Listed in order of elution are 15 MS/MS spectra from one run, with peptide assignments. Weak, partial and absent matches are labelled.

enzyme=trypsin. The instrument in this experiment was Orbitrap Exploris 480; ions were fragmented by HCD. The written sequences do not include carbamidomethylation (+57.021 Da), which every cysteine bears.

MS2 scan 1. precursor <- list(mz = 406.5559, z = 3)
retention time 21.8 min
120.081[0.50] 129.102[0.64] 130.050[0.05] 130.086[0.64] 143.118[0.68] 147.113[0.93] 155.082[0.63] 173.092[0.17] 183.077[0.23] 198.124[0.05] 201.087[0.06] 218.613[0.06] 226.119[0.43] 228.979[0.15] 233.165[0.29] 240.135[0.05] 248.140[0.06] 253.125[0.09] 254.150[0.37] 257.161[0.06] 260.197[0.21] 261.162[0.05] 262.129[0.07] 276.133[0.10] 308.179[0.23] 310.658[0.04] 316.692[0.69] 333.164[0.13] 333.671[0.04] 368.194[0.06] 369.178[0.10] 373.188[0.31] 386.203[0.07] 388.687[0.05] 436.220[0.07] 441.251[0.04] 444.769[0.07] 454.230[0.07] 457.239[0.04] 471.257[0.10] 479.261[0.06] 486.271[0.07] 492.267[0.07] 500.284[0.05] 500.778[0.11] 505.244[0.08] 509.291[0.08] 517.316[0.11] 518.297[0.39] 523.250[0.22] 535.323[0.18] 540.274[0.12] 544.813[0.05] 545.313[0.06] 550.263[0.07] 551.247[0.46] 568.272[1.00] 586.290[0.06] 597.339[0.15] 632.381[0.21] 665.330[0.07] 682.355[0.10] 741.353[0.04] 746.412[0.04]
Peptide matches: {"EAEK(me)NPQFIK": "45%", "EAEK(me)NPQFLK": "45%"}
The sequence fits with Ile and with Leu.
Peak assignments (top candidate): [(568.272, "b5-H2O"), (147.113, "y1"), (316.692, "y5²⁺"), (129.102, "y1-H2O"), (130.086, "y1-NH3"), (120.081, "immonium F"), (226.119, "internal PQ"), (518.297, "y4-NH3"), (373.188, "internal PQF"), (233.165, "internal FI-CO"), (308.179, "y5-NH3²⁺"), (183.077, "b2-H2O"), (260.197, "y2"), (632.381, "y5"), (535.323, "y4"), (173.092, "a2"), (333.164, "b6-H2O²⁺"), (517.316, "y4-H2O"), (500.778, "y8-NH3²⁺"), (276.133, "internal QF"), (509.291, "y8²⁺"), (444.769, "y7²⁺"), (486.271, "internal PQFI"), (454.230, "b4-H2O"), (665.330, "b6-H2O"), (386.203, "internal EK(me)N"), (257.161, "internal K(me)N"), (586.290, "b5"), (368.194, "internal EK(me)N-H2O"), (248.140, "internal QF-CO"), (545.313, "y9²⁺ iso1"), (201.087, "b2"), (544.813, "y9²⁺"), (261.162, "internal FI"), (500.284, "y8-H2O²⁺"), (198.124, "internal PQ-CO"), (746.412, "y6"), (457.239, "internal AEK(me)N")]

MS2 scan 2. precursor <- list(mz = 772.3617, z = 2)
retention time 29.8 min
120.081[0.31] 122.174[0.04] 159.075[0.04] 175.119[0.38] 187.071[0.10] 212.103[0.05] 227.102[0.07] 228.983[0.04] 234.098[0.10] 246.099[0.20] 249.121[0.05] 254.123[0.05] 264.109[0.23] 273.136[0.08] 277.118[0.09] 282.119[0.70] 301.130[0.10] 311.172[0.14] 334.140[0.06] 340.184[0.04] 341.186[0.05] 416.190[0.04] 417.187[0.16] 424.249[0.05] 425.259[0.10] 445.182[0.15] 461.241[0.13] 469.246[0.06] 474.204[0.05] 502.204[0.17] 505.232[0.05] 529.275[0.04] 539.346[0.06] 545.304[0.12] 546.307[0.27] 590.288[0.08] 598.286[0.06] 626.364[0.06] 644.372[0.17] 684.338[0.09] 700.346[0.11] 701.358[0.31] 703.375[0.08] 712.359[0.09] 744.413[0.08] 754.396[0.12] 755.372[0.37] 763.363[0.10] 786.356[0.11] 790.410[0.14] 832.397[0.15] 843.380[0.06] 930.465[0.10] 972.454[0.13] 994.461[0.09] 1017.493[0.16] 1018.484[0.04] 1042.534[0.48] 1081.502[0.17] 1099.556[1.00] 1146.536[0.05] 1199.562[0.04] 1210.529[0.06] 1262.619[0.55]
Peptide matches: {"GSHYGPIMPVSQRD": "90%"}
Peak assignments: [(1099.556, "y10"), (282.119, "b3"), (1262.619, "y11"), (1042.534, "y9"), (701.358, "y6"), (264.109, "b3-H2O"), (502.204, "b5"), (417.187, "a4"), (445.182, "b4"), (832.397, "y7"), (700.346, "y12²⁺"), (301.130, "internal HY"), (763.363, "parent-H2O²⁺"), (273.136, "internal HY-CO"), (843.380, "b8"), (505.232, "y4"), (254.123, "a3")]

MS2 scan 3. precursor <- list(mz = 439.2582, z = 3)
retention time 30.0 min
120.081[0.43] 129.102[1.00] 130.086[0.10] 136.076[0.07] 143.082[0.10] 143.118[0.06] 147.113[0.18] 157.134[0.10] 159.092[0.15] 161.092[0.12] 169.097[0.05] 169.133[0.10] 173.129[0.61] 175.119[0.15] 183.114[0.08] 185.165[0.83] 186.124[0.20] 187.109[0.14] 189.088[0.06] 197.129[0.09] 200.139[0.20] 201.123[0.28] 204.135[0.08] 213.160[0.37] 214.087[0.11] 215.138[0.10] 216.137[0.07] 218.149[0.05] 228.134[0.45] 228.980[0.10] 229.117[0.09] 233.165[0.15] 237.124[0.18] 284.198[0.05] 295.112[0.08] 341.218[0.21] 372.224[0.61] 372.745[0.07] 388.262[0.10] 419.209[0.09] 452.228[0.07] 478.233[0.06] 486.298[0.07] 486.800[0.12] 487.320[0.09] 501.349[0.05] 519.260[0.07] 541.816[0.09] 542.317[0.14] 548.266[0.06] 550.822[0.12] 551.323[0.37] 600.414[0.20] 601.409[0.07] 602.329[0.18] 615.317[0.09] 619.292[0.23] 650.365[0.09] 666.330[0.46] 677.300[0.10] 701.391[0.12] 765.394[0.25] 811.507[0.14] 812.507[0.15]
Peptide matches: not identified

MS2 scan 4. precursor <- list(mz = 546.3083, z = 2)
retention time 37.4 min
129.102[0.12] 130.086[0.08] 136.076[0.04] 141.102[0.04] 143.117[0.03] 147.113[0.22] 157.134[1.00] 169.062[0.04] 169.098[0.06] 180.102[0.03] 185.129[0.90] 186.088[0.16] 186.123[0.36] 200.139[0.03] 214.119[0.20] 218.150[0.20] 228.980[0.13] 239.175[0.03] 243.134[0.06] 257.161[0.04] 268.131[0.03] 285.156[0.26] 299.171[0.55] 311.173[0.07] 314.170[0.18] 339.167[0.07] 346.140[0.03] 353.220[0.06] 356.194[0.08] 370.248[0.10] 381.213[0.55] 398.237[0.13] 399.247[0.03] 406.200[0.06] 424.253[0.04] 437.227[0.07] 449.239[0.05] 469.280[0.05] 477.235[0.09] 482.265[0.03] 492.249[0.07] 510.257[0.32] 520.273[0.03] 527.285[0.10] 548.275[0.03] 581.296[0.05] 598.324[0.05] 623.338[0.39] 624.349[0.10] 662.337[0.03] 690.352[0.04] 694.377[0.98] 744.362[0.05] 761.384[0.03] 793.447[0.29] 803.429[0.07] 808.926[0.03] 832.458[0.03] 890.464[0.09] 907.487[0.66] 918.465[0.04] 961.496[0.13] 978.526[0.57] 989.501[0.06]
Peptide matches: no reliable match

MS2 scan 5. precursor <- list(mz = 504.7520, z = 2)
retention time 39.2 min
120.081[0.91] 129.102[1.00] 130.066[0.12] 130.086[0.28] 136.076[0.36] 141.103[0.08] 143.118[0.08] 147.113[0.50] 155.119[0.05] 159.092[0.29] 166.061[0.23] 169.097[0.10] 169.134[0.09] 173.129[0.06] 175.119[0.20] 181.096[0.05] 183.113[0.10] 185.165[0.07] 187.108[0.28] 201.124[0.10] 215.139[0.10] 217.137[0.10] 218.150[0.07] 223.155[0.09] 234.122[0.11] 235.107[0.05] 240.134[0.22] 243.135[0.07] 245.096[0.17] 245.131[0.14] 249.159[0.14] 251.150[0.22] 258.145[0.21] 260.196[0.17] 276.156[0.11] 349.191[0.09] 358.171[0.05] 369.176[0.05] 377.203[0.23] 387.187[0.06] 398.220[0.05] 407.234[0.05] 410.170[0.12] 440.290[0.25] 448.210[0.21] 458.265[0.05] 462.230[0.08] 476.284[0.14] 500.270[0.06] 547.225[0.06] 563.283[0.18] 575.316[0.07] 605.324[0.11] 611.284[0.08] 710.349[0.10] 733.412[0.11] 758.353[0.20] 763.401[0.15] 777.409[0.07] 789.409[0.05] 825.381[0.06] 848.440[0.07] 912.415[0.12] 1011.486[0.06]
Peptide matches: {"IHFFDMAK": "99%"}
Peak assignments: [(129.102, "y1-H2O"), (120.081, "immonium F"), (147.113, "y1"), (130.086, "y1-NH3"), (251.150, "b2"), (448.210, "y7²⁺"), (758.353, "y6"), (410.170, "internal FFD"), (201.124, "y2-NH3"), (223.155, "a2"), (349.191, "y3"), (611.284, "y5"), (218.150, "y2"), (398.220, "b3")]

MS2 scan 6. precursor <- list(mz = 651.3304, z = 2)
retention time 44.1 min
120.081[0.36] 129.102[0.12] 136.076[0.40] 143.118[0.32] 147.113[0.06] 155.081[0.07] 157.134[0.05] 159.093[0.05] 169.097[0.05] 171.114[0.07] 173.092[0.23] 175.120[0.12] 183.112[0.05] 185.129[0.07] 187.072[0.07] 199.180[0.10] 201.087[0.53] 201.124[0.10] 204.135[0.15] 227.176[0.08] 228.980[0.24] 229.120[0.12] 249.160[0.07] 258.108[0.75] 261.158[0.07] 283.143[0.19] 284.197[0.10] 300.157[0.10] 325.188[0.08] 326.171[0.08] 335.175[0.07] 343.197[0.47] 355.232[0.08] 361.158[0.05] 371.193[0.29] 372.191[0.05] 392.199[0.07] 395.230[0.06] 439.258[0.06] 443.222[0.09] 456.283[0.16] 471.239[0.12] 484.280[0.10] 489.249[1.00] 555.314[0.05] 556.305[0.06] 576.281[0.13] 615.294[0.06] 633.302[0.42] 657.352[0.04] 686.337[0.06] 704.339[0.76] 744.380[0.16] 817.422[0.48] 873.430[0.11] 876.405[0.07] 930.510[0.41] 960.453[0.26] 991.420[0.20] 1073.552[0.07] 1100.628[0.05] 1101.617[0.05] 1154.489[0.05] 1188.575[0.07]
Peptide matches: {"LDLSESTIHMR": "90%"}
Peak assignments: [(960.453, "y8"), (744.380, "y6"), (175.120, "y1"), (229.120, "b2"), (873.430, "y7"), (201.124, "a2"), (443.222, "y3"), (1073.552, "y9"), (1188.575, "y10"), (556.305, "y4"), (657.352, "y5")]

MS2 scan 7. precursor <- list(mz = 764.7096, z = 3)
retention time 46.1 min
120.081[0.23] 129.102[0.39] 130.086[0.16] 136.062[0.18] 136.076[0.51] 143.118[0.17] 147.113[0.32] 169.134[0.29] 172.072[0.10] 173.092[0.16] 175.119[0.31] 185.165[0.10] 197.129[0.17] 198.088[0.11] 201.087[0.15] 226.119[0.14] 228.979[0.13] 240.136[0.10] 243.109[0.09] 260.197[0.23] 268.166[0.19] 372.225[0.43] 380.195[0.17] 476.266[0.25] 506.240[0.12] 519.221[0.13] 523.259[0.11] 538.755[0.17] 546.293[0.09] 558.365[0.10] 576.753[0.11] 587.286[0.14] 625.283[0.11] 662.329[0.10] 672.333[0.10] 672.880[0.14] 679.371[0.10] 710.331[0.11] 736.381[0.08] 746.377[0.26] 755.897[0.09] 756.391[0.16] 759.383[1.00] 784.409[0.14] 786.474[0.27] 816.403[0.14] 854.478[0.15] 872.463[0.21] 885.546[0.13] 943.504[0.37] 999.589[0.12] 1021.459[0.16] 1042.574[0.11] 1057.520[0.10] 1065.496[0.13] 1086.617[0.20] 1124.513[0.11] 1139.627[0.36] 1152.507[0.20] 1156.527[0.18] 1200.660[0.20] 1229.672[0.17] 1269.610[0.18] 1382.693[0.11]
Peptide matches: {"REGYKEEEMPVALPADGMIR with an M+1 precursor": "99%"}
Peak assignments: [(759.383, "y7"), (136.076, "immonium Y"), (943.504, "y9"), (1139.627, "y11"), (175.119, "y1"), (476.266, "y4"), (872.463, "y8"), (1152.507, "b9"), (268.166, "internal PVA"), (380.195, "y7²⁺"), (1021.459, "b8"), (506.240, "b4"), (1042.574, "y10"), (625.283, "b10²⁺"), (1382.693, "y13-NH3"), (576.753, "b9²⁺"), (1124.513, "a9"), (710.331, "b12²⁺"), (662.329, "y6")]

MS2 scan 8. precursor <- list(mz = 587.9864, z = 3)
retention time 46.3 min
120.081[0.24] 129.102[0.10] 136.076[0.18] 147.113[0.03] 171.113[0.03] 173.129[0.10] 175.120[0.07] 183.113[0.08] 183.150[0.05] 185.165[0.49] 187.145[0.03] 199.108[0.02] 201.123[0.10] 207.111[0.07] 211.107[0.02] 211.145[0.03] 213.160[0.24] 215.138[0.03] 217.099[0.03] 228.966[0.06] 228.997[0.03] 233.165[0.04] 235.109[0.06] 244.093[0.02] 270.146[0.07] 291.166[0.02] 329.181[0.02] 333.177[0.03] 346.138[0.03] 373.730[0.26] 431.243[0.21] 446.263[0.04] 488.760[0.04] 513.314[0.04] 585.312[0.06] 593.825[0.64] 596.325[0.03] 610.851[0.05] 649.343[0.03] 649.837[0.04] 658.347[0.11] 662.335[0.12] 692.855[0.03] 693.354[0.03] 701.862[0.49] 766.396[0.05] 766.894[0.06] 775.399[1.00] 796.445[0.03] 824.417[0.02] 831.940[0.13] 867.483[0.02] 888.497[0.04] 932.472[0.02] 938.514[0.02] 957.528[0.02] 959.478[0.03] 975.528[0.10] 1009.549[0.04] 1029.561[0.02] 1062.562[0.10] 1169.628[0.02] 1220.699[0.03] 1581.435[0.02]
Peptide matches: {"EVDPTPLAAASLGQVHR with an M+1 precursor": "60%"}
Peak assignments: [(201.123, "a2"), (175.120, "y1"), (1009.549, "y10"), (796.445, "y7"), (596.325, "y5"), (938.514, "y9"), (211.107, "b2-H2O"), (867.483, "y8")]

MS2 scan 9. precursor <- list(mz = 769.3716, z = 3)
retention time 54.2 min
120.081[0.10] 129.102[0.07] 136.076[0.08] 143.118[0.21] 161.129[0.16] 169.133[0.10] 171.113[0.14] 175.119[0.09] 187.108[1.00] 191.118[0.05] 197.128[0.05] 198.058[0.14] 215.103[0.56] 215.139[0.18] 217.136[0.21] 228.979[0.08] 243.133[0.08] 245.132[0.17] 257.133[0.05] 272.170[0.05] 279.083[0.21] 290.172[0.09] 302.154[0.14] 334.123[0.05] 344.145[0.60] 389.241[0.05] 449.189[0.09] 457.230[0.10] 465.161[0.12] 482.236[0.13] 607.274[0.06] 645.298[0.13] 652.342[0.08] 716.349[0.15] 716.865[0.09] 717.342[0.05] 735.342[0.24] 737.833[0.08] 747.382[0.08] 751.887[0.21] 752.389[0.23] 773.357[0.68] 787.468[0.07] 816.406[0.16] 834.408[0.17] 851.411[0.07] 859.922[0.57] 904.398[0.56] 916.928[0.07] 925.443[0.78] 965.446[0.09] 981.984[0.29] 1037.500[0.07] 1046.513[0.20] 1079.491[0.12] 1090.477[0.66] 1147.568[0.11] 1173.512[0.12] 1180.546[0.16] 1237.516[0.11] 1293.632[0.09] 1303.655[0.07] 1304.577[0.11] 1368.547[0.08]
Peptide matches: {"DVEIMSEAQGVNMDREIVEK(me)": "85%", "DVEIMSEAQGVNMDREIVE(me)K": "5%"}
Positional isomers that this scan does not fully resolve.
Peak assignments (top candidate): [(187.108, "a2"), (925.443, "y16²⁺"), (344.145, "b3"), (859.922, "y15²⁺"), (215.103, "b2"), (981.984, "y17²⁺"), (752.389, "y13²⁺ iso1"), (217.136, "internal IM-CO"), (751.887, "y13²⁺"), (143.118, "y1-H2O"), (1046.513, "y18²⁺"), (215.139, "internal EI-CO"), (245.132, "internal IM"), (816.406, "y14²⁺"), (161.129, "y1"), (457.230, "b4"), (290.172, "y2"), (243.133, "internal EI"), (652.342, "y11²⁺"), (916.928, "y16-NH3²⁺"), (787.468, "y6"), (851.411, "y15-NH3²⁺"), (1037.500, "y18-H2O²⁺"), (389.241, "y3")]

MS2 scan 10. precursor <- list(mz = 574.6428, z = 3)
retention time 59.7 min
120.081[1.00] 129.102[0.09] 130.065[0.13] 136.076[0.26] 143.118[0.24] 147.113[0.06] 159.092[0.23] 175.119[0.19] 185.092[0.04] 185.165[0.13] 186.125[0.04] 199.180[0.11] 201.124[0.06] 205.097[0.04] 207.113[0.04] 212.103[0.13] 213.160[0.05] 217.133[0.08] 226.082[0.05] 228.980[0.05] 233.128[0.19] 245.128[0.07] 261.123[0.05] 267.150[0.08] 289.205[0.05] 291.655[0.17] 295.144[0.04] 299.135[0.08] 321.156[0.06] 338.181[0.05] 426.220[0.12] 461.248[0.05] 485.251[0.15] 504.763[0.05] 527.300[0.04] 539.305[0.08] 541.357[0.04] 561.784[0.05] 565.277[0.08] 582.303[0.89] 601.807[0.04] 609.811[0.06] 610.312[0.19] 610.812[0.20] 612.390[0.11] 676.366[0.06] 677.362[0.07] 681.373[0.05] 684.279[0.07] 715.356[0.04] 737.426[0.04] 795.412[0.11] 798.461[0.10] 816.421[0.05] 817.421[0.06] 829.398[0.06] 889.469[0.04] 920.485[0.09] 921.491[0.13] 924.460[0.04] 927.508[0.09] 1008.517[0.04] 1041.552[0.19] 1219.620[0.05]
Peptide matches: not identified

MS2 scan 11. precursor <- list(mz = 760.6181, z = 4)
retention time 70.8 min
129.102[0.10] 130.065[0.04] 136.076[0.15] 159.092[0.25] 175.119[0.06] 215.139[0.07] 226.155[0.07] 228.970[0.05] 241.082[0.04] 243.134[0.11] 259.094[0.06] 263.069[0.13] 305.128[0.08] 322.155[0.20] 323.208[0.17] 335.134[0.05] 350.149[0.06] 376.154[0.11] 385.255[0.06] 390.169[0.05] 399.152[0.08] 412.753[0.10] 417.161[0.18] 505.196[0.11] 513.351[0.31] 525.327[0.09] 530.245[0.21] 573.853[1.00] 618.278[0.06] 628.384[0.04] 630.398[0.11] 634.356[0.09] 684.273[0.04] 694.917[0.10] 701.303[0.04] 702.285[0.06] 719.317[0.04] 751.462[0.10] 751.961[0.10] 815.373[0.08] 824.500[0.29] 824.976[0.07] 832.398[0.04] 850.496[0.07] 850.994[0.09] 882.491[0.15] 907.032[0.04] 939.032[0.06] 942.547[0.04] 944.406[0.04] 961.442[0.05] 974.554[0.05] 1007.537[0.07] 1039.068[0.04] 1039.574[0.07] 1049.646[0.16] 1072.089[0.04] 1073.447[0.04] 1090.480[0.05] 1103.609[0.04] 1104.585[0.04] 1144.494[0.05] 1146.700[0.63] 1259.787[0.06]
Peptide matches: unidentified

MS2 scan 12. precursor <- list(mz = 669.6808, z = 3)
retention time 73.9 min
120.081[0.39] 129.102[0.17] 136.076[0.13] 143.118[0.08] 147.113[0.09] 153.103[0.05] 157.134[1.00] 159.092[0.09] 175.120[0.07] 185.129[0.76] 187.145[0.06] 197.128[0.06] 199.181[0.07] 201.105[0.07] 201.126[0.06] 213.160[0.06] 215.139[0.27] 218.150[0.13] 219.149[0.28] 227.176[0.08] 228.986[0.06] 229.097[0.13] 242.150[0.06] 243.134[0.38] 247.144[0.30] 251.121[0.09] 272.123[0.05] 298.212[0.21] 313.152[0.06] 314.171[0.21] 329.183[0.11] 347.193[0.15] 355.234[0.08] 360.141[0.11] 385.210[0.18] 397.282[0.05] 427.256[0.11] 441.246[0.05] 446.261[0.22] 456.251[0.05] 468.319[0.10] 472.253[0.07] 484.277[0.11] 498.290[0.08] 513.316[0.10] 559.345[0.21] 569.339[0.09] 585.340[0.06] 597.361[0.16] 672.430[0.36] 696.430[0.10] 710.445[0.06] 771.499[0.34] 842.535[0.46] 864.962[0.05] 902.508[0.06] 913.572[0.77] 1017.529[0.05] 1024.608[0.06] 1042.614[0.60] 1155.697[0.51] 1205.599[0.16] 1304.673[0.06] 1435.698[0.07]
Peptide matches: no reliable match

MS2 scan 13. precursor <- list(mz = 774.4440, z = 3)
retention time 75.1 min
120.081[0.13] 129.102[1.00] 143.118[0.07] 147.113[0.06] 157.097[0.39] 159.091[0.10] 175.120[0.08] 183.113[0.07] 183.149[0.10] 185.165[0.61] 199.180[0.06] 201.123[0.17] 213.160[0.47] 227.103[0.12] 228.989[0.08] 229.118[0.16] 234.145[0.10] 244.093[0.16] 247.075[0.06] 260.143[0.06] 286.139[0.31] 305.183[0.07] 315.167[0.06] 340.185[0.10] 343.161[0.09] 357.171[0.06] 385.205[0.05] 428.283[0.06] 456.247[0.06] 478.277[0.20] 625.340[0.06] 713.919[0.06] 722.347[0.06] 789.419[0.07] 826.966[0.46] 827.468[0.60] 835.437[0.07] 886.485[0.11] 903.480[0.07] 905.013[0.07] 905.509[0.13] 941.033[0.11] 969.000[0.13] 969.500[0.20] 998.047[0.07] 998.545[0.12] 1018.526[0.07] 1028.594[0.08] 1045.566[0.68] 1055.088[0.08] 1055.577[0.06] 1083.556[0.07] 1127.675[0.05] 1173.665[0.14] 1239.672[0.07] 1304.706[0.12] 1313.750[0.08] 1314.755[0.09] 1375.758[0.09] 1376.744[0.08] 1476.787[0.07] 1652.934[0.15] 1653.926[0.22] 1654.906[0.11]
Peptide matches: {"VLLDAGVPEIWIKPILEEASK with an M+1 precursor": "99%"}
Peak assignments: [(129.102, "y1-H2O"), (185.165, "a2"), (827.468, "y14²⁺ iso1"), (213.160, "b2"), (826.966, "y14²⁺"), (1653.926, "y14 iso1"), (244.093, "internal DAG"), (1652.934, "y14"), (905.509, "y16²⁺ iso1"), (998.545, "y18²⁺ iso1"), (886.485, "y8"), (159.091, "immonium W"), (340.185, "internal PEI"), (234.145, "y2"), (343.161, "internal DAGV"), (1314.755, "y11 iso1"), (1313.750, "y11"), (905.013, "y16²⁺"), (998.047, "y18²⁺"), (305.183, "y3"), (147.113, "y1"), (713.919, "y12²⁺"), (1127.675, "y10")]

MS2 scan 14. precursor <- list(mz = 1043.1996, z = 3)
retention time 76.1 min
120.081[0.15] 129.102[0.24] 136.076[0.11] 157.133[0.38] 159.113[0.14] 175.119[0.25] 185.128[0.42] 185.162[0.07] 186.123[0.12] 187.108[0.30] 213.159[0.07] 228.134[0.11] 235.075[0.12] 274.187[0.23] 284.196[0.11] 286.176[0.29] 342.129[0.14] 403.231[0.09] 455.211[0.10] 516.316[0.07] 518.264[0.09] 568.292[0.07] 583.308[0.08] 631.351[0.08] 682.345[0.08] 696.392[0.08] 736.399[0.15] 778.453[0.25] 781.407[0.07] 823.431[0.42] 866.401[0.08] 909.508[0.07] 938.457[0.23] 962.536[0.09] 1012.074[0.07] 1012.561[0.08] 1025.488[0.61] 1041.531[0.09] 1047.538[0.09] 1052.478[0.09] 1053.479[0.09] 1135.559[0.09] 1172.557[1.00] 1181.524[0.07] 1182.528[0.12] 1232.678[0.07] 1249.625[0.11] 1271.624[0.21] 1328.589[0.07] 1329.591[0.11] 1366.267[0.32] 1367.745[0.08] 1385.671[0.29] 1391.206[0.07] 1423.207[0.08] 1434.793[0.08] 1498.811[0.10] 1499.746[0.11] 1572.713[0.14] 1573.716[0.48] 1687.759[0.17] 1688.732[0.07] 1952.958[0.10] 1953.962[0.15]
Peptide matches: {"ALVSM(ox)LTTEVKPEDLLN(deam)VFADSGYIEVR with an M+1 precursor": "85%"}
Peak assignments: [(823.431, "y7"), (185.128, "b2"), (157.133, "a2"), (175.119, "y1"), (274.187, "y2"), (938.457, "y8"), (120.081, "immonium F"), (736.399, "y6"), (342.129, "internal PED"), (284.196, "b3"), (136.076, "immonium Y"), (455.211, "internal PEDL"), (518.264, "b5"), (403.231, "y3"), (631.351, "b6"), (516.316, "y4")]

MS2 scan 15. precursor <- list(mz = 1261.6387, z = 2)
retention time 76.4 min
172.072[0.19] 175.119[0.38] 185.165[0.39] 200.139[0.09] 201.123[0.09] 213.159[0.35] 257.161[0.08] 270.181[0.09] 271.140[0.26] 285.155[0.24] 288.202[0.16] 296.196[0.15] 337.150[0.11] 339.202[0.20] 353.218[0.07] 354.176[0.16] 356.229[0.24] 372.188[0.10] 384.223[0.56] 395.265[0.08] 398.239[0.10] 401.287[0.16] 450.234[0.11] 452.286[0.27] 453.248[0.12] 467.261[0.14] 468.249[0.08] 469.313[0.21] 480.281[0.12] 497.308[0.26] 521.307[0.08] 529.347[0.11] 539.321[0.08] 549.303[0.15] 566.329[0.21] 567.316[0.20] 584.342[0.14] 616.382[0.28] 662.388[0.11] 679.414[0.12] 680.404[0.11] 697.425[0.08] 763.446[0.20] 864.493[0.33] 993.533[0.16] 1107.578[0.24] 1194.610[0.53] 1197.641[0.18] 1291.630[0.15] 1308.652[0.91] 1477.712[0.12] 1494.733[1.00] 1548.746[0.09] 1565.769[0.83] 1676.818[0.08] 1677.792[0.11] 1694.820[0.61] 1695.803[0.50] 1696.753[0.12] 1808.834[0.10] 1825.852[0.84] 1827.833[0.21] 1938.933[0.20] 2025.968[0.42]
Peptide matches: {"IVGNISIME(me)AW(ox)NSNEAFSQLLR": "90%"}
Peak assignments: [(1825.852, "y15"), (1694.820, "y14"), (384.223, "b4"), (2025.968, "y17"), (185.165, "a2"), (175.119, "y1"), (213.159, "b2"), (616.382, "y5"), (497.308, "b5"), (271.140, "internal VGN"), (285.155, "internal GNI"), (356.229, "a4"), (469.313, "a5"), (566.329, "b6-H2O"), (1938.933, "y16"), (567.316, "b6-NH3"), (763.446, "y6"), (172.072, "internal GN"), (288.202, "y2"), (401.287, "y3"), (584.342, "b6"), (679.414, "b7-H2O"), (480.281, "b5-NH3"), (1677.792, "y14-NH3"), (680.404, "b7-NH3"), (529.347, "y4"), (1808.834, "y15-NH3"), (372.188, "internal GNIS"), (201.123, "internal IS"), (270.181, "b3"), (697.425, "b7"), (1676.818, "y14-H2O")]